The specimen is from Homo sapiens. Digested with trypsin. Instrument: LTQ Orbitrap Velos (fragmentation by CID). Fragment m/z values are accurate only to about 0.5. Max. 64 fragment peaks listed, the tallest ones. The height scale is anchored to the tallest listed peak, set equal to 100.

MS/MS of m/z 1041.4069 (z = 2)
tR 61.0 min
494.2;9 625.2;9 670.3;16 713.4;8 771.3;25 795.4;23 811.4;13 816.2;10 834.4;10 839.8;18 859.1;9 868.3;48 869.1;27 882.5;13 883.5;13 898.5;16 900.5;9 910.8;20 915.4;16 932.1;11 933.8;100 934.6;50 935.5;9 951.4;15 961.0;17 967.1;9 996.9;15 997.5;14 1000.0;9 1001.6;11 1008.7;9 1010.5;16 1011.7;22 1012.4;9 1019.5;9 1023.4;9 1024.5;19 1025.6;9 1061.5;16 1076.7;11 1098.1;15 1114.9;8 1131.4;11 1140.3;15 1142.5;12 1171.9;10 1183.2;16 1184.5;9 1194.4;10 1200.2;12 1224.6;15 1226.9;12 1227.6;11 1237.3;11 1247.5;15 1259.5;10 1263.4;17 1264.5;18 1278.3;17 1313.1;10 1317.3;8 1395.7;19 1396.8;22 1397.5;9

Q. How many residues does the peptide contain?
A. It has 18 residues.

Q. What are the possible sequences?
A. SEMGPWMDSYSGPYGDM(ox)R (fairly high)

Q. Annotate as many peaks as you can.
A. 494.2 is y4, 670.3 is b6-H2O, 811.4 is y7, 868.3 is y15²⁺, 898.5 is y8, 933.8 is y16²⁺, 1061.5 is y9, 1184.5 is b10, 1263.4 is y11

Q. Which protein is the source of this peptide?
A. Androgen receptor (AR, P10275), residues 522 to 539.